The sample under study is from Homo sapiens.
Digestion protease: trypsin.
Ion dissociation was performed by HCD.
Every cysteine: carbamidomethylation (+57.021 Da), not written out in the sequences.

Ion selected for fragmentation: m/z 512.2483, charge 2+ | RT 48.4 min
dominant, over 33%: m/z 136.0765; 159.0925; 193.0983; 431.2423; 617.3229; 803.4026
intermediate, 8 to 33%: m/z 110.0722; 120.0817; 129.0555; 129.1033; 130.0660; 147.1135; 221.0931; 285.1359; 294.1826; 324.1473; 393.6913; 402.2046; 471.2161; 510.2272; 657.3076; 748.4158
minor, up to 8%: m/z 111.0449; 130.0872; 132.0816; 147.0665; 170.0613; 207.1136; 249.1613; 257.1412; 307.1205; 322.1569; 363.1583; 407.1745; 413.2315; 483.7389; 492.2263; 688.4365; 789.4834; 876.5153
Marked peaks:
- 147.1135: y1
- 294.1826: y2
- 431.2423: y3
- 617.3229: y4
- 803.4026: y5
- 402.2046: y5^2+
- 483.7389: y6^2+
- 221.0931: b2
- 407.1745: b3
- 129.1033: y1-H2O
- 130.0872: y1-NH3
- 413.2315: y3-H2O
- 393.6913: y5-NH3^2+
- 193.0983: a2
- 257.1412: int(HF-CO)
- 285.1359: int(HF)
- 324.1473: int(WH)
- 471.2161: int(WHF)
- 510.2272: int(WWH)
- 110.0722: Imm-H
- 120.0817: Imm-F
- 136.0765: Imm-Y
- 159.0925: Imm-W
Interpretation: GYWWHFK (99%)
Bond coverage: 6 of 6 | Species: Homo sapiens | Precursor neutral mass: 1022.482 Da | Order not shown by the fragments: none